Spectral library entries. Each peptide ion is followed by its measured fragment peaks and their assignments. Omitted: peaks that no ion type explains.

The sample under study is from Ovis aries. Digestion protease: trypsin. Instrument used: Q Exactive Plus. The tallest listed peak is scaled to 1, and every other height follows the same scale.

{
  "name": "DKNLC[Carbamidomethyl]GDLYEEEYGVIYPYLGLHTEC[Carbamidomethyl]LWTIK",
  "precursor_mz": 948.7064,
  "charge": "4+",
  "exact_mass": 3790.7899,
  "peaks": [[1730.905, 1.00, "y14"], [865.951, 0.78, "y14²⁺"], [1357.689, 0.65, "y11"], [1187.594, 0.57, "y9"], [1466.625, 0.55, "b12"], [270.181, 0.35, "int GVI"], [261.123, 0.34, "int YP"], [1050.526, 0.34, "y8"], [361.244, 0.34, "y3"], [916.418, 0.33, "b8"], [1079.481, 0.32, "b9"], [1470.779, 0.29, "y12"], [803.333, 0.28, "b7"], [374.208, 0.26, "int IYP"], [293.112, 0.26, "int YE"], [1893.955, 0.23, "y15"], [320.160, 0.23, "int YGV"], [1208.515, 0.22, "b10"], [1062.465, 0.22, "b9-NH3"], [857.438, 0.19, "y14-NH3²⁺"], [817.419, 0.19, "y13²⁺"], [277.155, 0.19, "int LY"], [820.446, 0.18, "y6"], [594.298, 0.18, "y9²⁺"], [260.197, 0.17, "y2"], [735.896, 0.17, "y12²⁺"]]
}
Confidence in the match: very high